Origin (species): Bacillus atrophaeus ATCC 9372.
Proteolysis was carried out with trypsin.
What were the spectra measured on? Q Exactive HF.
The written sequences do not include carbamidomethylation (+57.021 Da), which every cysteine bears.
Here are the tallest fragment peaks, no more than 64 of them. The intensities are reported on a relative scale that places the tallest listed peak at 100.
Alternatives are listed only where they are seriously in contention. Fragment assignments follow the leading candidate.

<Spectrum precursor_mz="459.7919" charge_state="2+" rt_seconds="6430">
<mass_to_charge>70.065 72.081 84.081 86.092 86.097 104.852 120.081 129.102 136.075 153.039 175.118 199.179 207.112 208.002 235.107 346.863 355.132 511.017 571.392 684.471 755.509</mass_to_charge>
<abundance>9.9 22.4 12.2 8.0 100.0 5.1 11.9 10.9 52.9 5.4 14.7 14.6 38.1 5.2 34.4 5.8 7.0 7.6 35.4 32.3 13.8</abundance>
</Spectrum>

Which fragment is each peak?
175.118 -> y(1) +R, 571.392 -> y(5), 684.471 -> y(6) +I, 755.509 -> y(7) +A, 235.107 -> b(2) +YA, 207.112 -> a(2), 86.097 -> immonium L/I, 136.075 -> immonium Y

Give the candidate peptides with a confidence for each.
YAILGLLR
Assignment confidence: 99%
Lower-ranked matches: none

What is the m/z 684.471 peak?
The ion y(6) accounts for m/z 684.471: the last 6 residues (ILGLLR), charge 1+.

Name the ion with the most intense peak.
The annotation at m/z 86.097 is immonium L/I, which stands for the immonium ion of leucine or isoleucine.

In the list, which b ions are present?
b2.